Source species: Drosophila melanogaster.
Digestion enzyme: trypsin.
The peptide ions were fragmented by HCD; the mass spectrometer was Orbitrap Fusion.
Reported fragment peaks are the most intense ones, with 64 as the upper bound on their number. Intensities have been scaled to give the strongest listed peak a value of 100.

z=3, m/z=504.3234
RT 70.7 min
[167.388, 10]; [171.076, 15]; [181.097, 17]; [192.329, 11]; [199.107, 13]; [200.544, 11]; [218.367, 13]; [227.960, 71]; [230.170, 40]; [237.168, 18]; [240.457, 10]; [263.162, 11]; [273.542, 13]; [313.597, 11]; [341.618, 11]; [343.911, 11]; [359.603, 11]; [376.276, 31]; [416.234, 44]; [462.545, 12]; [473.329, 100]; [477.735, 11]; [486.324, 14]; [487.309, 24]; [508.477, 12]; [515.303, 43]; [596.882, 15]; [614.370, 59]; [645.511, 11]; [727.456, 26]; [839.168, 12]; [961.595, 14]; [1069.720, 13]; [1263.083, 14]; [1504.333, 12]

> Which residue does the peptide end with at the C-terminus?
Lysine, written K.

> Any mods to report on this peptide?
The answer is yes: a TMT 6/10/11-plex tag on the N-terminus and a TMT 6/10/11-plex tag on K10.

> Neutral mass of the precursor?
The expression (m/z − 1.00728) × 3 evaluates to 1509.948 Da.

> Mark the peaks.
* 376.276 = y1+ +K[TMT6plex]
* 473.329 = y2+ +P
* 237.168 = y2++
* 416.234 = b2+ +[TMT6plex]-AD
* 515.303 = b3+ +V
* 614.370 = b4+ +V
* 727.456 = b5+ +L
* 596.882 = y9-H2O++
* 487.309 = a3+
* 181.097 = internal PT-H2O
* 199.107 = internal PT
* 230.170 = whole tag

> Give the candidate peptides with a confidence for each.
{"[TMT6plex]-ADVVLPTIPK[TMT6plex]": "confident, 99%"}